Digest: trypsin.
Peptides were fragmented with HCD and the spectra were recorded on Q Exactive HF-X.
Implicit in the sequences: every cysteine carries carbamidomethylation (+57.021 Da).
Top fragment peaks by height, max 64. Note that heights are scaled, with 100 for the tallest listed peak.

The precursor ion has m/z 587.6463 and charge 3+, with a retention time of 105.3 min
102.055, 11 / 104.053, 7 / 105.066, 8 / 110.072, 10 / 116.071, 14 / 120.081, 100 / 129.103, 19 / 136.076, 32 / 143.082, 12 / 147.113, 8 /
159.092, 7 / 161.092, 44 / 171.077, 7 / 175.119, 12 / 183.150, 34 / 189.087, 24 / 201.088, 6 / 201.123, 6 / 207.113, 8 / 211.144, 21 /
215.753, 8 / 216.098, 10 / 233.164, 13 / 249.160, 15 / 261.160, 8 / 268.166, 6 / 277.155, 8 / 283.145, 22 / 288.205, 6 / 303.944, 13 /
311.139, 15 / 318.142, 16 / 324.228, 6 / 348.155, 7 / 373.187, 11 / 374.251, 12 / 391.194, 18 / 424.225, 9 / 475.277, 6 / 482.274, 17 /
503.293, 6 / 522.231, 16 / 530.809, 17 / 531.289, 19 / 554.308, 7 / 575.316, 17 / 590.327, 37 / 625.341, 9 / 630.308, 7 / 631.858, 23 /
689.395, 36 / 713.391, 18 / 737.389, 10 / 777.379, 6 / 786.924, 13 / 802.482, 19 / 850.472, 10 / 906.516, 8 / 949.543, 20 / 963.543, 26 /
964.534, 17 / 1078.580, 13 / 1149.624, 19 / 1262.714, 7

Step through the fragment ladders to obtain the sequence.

The precursor, m/z 587.6463 with charge state 3+, has neutral mass 1759.917 Da.

y series, C-terminal end first, starting from the mass of water plus a proton (19.018):
y1 147.113: +128.095 = K
y3 374.251: +227.138 = a gap that could be A + R, or L/I + N, or Q + V
y4 503.293: +129.042 = E
y5 590.327: +87.034 = S
y6 689.395: +99.068 = V
y7 802.482: +113.087 = L/I
y8 949.543: +147.061 = F
y9 1078.580: +129.037 = E
y10 1149.624: +71.044 = A
y11 1262.714: +113.090 = L/I
Whole peptide (MH+) minus the last y ion: 498.21 = unidentified residues

Combined: <gap 498.21>LAEFLVSE<gap 227.138>K. These steps give only the mass of each gap. Read L as L or I.

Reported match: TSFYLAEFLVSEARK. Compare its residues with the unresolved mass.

Gap 498.21 -> TSFY (498.211)
Gap 227.138 -> AR (227.138)
Its calculated mass is 1759.914 Da, and the precursor gives 1759.917.

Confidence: secure, 99%
Fragment ions: 102.055: E immonium | 120.081: F immonium | 129.103: y1-H2O | 136.076: Y immonium | 147.113: y1 | 161.092: a2 | 171.077: b2-H2O | 189.087: b2 | 201.088: internal AE | 233.164: internal FL-CO | 249.160: internal YL-CO | 261.160: internal FL | 277.155: internal YL | 283.145: internal FY-CO | 311.139: internal FY | 318.142: b3-H2O | 348.155: internal AEF | 374.251: y3 | 424.225: internal FYL | 475.277: y8 2+ | 503.293: y4 | 531.289: y9-NH3 2+ | 575.316: y10 2+ | 590.327: y5 | 631.858: y11 2+ | 689.395: y6 | 713.391: y12 2+ | 786.924: y13 2+ | 802.482: y7 | 949.543: y8 | 1078.580: y9 | 1149.624: y10 | 1262.714: y11